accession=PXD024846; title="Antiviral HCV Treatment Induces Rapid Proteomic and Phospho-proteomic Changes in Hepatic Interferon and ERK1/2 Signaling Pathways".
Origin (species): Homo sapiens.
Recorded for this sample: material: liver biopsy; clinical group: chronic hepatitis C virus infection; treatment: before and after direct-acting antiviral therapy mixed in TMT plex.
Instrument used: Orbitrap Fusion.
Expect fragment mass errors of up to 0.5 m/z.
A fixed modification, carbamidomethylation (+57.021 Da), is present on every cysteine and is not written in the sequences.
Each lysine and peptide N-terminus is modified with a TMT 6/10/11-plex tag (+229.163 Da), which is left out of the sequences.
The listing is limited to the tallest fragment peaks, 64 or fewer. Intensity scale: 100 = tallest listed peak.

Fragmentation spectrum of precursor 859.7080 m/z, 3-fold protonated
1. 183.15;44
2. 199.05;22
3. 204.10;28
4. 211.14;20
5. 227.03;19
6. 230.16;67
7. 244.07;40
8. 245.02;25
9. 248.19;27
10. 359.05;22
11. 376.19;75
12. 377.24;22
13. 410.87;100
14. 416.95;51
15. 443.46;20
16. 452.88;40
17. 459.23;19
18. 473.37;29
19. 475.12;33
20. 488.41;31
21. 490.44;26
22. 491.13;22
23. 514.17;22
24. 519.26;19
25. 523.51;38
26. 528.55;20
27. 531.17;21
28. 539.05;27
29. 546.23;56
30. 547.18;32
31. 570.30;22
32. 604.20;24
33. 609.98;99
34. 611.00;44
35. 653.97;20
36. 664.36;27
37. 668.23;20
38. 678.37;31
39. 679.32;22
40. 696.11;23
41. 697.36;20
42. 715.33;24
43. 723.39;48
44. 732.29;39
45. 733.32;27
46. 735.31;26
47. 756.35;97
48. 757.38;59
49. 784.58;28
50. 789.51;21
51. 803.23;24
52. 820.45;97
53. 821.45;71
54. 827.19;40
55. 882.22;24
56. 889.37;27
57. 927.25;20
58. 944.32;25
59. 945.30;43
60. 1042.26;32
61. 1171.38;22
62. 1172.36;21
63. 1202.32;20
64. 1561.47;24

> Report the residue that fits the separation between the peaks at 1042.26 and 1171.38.
Delta = 129.12; match: glutamate (E) (residue mass 129.04).

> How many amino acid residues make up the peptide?
A total of 17 residues.

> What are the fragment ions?
y5²⁺: 410.87
y5: 820.45
y1: 376.19
y4: 723.39
p-H3PO4³⁺: 827.19
b6: 1042.26
b6-H3PO4: 944.32
b4-H3PO4: 715.33
b7: 1171.38
y1 isotope: 377.24
b2: 531.17
b5: 927.25

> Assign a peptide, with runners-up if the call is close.
WDS(+79.97)DNDEENEDVPISM(+15.99)K (99%)

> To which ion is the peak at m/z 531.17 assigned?
m/z 531.17, ion b2, the first 2 residues (WD), charge 1+.

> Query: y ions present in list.
y1, y4 and y5.